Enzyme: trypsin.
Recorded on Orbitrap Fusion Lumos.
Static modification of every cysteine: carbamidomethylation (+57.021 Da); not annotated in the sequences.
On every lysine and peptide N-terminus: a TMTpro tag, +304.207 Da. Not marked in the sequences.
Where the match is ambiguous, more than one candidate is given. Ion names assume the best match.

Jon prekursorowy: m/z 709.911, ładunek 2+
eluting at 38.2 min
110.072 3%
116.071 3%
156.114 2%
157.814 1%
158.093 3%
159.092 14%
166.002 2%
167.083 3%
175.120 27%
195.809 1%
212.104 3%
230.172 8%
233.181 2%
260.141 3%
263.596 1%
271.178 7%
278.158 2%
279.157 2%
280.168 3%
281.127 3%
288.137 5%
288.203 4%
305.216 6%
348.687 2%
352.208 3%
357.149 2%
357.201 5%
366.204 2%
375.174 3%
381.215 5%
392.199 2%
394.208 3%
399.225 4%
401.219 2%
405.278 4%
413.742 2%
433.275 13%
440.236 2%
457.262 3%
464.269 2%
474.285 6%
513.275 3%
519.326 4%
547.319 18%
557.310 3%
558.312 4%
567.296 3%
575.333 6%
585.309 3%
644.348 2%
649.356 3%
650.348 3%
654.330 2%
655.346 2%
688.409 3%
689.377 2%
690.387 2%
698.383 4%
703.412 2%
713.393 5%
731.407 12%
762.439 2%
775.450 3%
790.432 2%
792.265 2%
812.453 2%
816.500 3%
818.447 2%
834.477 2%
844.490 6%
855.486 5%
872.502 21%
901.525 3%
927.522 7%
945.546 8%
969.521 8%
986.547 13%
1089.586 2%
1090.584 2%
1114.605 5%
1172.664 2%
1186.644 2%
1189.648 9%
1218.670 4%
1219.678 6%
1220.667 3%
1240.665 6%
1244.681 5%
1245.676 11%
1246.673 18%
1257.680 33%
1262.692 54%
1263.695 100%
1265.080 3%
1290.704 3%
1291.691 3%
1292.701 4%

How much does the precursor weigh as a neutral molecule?
The expression (m/z − 1.00728) × 2 evaluates to 1417.807 Da.

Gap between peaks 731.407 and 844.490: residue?
Observed 113.083, residue mass 113.084, matched to leucine or isoleucine (L/I).

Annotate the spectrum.
158.093 y1-NH3; 159.092 imm W; 175.120 y1; 271.178 y2-NH3; 288.203 y2; 305.216 cleaved tag; 399.225 int. PSIT; 401.219 int. ITW; 405.278 a1; 433.275 b1; 457.262 y3-NH3; 474.285 y3; 519.326 a2; 547.319 b2; 558.312 y4-NH3; 575.333 y4; 585.309 int. PSITW; 703.412 a4; 713.393 b4-H2O; 731.407 b4; 775.450 y6; 816.500 a5; 844.490 b5; 872.502 y7; 927.522 b6-H2O; 969.521 y8-NH3; 986.547 y8

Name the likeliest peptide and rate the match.
QNPSITWIR
Certainty: near certain
Not ruled out: none close

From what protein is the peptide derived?
Neuroplastin (Nptn, P97300), residues 129 to 137.